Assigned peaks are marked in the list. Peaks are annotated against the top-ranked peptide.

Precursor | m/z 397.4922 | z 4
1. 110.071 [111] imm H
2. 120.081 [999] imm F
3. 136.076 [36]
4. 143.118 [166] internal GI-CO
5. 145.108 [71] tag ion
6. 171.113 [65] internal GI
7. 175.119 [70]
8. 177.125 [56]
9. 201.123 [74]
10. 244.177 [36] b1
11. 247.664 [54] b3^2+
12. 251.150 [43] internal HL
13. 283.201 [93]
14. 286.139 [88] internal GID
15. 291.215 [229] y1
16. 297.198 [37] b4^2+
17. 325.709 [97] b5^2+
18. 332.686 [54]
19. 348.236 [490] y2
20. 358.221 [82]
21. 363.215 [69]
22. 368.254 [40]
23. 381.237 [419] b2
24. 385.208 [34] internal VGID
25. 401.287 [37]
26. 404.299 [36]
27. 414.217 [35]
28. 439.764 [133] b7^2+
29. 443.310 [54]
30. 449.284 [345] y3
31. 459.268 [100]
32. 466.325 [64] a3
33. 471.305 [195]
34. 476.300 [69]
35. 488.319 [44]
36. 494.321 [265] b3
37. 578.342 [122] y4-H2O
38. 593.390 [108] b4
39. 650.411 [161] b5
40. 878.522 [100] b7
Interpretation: [+144.1021]-VHLVGIDIFTGK[+144.1021]
Match probability: 0.99
Mods: an iTRAQ 4-plex tag on the N-terminus and an iTRAQ 4-plex tag on K12

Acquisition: Organism(s): Mus musculus. Sample conditions: material: sperm; itraq mix: Cmtm4 knockout and wild type. Proteolysis: trypsin. MS instrument: Q Exactive.